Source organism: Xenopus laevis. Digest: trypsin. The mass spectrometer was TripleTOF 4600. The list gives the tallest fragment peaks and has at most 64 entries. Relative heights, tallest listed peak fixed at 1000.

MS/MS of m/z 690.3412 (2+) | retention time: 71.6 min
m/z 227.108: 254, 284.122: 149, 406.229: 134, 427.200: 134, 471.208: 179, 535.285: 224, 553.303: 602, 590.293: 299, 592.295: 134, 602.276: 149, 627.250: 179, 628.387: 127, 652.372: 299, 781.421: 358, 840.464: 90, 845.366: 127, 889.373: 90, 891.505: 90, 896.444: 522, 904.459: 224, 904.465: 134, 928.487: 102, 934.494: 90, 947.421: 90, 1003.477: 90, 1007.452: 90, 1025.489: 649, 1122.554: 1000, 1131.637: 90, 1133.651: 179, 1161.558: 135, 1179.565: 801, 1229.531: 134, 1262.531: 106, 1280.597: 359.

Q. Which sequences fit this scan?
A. VTGPEDEVFATSK - 0.99

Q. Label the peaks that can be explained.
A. 406.229 y4 | 553.303 y5 | 652.372 y6 | 781.421 y7 | 896.444 y8 | 1025.489 y9 | 1161.558 y11-18 | 1179.565 y11

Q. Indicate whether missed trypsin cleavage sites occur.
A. No, none.

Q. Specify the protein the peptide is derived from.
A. Hypermethylated in cancer 1 protein (hic2.L, A0A8J0UNR0), residues 214 to 226.